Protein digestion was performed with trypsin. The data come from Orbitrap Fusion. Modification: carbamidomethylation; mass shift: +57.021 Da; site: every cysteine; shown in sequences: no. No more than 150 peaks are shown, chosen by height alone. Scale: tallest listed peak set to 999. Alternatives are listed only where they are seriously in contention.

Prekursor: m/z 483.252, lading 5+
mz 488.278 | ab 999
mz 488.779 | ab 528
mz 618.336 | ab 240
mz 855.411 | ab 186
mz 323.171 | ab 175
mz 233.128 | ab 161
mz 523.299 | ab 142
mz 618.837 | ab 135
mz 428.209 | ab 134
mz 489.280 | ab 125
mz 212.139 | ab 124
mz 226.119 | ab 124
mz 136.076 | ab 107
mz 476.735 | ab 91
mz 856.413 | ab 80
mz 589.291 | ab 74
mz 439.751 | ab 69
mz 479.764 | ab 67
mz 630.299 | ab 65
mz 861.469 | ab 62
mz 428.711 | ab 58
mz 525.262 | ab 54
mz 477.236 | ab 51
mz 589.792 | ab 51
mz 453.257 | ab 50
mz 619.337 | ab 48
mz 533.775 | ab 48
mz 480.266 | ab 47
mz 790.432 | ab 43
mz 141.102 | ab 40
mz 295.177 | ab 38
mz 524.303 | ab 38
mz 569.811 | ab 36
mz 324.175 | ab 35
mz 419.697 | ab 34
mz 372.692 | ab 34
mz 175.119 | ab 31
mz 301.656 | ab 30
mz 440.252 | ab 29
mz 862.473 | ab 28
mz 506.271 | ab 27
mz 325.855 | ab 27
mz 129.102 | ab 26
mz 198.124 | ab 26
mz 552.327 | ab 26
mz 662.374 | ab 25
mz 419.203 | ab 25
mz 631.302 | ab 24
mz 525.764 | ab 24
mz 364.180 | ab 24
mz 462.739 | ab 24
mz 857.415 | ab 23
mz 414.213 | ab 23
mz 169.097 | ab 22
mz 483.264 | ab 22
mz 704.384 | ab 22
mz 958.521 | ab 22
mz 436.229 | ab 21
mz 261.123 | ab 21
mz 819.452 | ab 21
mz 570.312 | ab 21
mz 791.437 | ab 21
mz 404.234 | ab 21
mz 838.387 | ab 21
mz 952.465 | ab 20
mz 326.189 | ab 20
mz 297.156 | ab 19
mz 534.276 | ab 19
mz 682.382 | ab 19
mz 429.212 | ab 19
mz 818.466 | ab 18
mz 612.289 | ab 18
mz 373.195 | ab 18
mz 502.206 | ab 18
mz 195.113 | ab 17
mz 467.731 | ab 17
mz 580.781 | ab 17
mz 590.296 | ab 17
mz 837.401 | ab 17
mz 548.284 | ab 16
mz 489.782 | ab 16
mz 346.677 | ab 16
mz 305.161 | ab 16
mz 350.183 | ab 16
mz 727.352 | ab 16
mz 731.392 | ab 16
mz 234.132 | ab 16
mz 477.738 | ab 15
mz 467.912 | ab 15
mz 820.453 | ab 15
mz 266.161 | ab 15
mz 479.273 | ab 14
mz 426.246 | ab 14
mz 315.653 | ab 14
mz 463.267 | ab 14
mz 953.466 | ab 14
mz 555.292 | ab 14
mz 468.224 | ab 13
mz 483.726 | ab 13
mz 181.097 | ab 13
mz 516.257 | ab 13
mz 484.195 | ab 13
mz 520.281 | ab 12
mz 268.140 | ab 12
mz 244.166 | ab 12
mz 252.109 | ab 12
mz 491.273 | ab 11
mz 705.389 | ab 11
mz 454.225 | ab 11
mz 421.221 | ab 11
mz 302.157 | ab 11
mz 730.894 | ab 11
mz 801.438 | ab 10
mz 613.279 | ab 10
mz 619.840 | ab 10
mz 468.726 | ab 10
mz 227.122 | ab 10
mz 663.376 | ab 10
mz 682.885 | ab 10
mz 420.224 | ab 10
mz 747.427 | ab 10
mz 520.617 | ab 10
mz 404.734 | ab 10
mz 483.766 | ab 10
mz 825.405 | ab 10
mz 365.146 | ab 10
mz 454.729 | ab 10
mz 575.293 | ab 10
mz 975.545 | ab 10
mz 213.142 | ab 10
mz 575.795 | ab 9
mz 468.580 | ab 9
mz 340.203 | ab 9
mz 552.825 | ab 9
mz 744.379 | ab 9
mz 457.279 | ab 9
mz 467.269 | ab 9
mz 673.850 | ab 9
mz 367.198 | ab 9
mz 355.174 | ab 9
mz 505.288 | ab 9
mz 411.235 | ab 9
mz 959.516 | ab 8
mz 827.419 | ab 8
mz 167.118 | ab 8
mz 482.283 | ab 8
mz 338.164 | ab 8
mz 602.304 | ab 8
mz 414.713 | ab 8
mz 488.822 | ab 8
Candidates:
  KHNSYPQPPQPYPAQRPPGPR (prob. 0.99)
Formula: C109H162N34O29
Share of listed intensity explained: 84%
Bonds covered: 15 of 20
Protein match: Kinesin-like protein KIF1C (KIF1C, O43896)
Position in protein: 1057-1077
Taxon: Homo sapiens
Measured neutral mass: 2411.224 Da
Residues whose order the peaks leave open: K1-H2, N3-Y5, P18-P20
Peak labels: 136.076 -> Imm-Y, 141.102 -> int PA-CO, 167.118 -> int PP-CO, 169.097 -> int PA, 175.119 -> y1, 195.113 -> int PP, 198.124 -> int PQ-CO, 226.119 -> int PQ, 227.122 -> int PQ 13C, 233.128 -> int YP-CO, 234.132 -> int YP-CO 13C, 252.109 -> int HN, 261.123 -> int YP, 266.161 -> b2, 297.156 -> int PAQ, 315.653 -> b5^2+, 323.171 -> int PQP, 324.175 -> int PQP 13C, 325.855 -> y9^3+, 326.189 -> y9^3+ 13C, 340.203 -> y6^2+, 355.174 -> b6-H2O^2+, 364.180 -> b6^2+, 365.146 -> int NSY, 404.234 -> y7^2+, 404.734 -> y7^2+ 13C, 419.203 -> b7-H2O^2+, 419.697 -> b7-NH3^2+, 420.224 -> int PQPP, 426.246 -> y4, 428.209 -> b7^2+, 428.711 -> b7^2+ 13C, 429.212 -> int PYPA, 439.751 -> y8^2+, 440.252 -> y8^2+ 13C, 453.257 -> int PAQR, 467.731 -> b8-H2O^2+, 468.224 -> b8-NH3^2+, 468.726 -> b8-NH3^2+ 13C, 476.735 -> b8^2+, 477.236 -> b8^2+ 13C, 477.738 -> b8^2+ 13C2, 479.273 -> int QRPP, 479.764 -> y9-NH3^2+, 480.266 -> y9-NH3^2+ 13C, 488.278 -> y9^2+, 488.779 -> y9^2+ 13C, 489.280 -> y9^2+ 13C2, 489.782 -> y9^2+ 13C3, 502.206 -> int HNSY, 506.271 -> y5-NH3, 516.257 -> b9-H2O^2+, 523.299 -> y5, 524.303 -> y5 13C, 525.262 -> b9^2+, 525.764 -> b9^2+ 13C, 548.284 -> int PQPPQ, 569.811 -> y10^2+, 570.312 -> y10^2+ 13C, 580.781 -> b10-NH3^2+, 589.291 -> b10^2+, 589.792 -> b10^2+ 13C, 590.296 -> b10^2+ 13C2, 602.304 -> a5, 612.289 -> b5-H2O, 613.279 -> b5-NH3, 618.336 -> y11^2+, 618.837 -> y11^2+ 13C, 619.337 -> y11^2+ 13C2, 619.840 -> y11^2+ 13C3, 630.299 -> b5, 631.302 -> b5 13C, 662.374 -> y6-NH3, 663.376 -> y6-NH3 13C, 673.850 -> y12-NH3^2+, 727.352 -> b6, 730.894 -> y13^2+, 731.392 -> y13^2+ 13C, 790.432 -> y7-NH3, 791.437 -> y7-NH3 13C, 827.419 -> a7, 837.401 -> b7-H2O, 838.387 -> b7-NH3, 855.411 -> b7, 856.413 -> b7 13C, 857.415 -> b7 13C2, 861.469 -> y8-NH3, 862.473 -> y8-NH3 13C, 952.465 -> b8, 953.466 -> b8 13C, 958.521 -> y9-NH3, 959.516 -> y9-NH3 13C, 975.545 -> y9